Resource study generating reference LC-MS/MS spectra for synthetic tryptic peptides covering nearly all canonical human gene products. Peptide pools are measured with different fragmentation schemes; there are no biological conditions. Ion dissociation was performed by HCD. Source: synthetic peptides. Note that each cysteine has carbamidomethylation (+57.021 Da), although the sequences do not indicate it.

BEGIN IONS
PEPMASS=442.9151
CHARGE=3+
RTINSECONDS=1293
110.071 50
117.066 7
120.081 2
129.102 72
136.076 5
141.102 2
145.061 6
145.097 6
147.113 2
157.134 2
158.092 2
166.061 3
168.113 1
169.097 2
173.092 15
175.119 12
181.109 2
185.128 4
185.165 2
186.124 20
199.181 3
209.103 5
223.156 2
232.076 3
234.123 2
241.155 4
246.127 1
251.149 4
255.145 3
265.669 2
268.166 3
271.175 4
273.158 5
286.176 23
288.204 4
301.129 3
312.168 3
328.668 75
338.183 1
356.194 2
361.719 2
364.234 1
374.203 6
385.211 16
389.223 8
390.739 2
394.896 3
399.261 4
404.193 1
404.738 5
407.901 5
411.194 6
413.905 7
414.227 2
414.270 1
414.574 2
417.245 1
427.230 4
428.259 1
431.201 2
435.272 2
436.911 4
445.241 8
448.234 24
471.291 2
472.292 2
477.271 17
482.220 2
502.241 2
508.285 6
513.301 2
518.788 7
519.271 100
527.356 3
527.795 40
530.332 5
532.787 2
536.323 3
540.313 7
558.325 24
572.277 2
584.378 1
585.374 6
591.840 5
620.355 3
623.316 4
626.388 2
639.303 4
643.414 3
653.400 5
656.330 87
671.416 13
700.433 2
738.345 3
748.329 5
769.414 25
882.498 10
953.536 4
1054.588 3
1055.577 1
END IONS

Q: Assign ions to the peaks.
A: y1 175.119, y2 288.204, y3 448.234, y4 519.271, y5 656.330, y5^2+ 328.668, y6 769.414, y6^2+ 385.211, y7 882.498, y8 953.536, y8^2+ 477.271, y9 1054.588, y9^2+ 527.795, y10^2+ 591.840, y10^3+ 394.896, y11^2+ 620.355, y11^3+ 413.905, b2 145.061, b3 273.158, b4 374.203, b5 445.241, b6 558.325, b8^2+ 404.738, y1-NH3 158.092, y2-NH3 271.175, y4-NH3 502.241, y5-NH3 639.303, y9-H2O^2+ 518.788, b3-H2O 255.145, b4-H2O 356.194, b5-H2O 427.230, b6-H2O 540.313, b7-H2O 653.400, a2 117.066, a5 417.245, a6 530.332, prec-H2O^3+ 436.911, int TA-CO 145.097, int AL-CO 157.134, int TA 173.092, int HA-CO 181.109, int AL 185.128, int GK 186.124, int HA 209.103, int IH-CO 223.156, int AC 232.076, int IH 251.149, int TAL-H2O 268.166, int TAL 286.176, int LIH 364.234, int TALI 399.261, int KTAL 414.270, int ALIH 435.272, int IHAC 482.220, immonium H 110.071

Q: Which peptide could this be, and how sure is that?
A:
- SGKTALIHACIR - 99%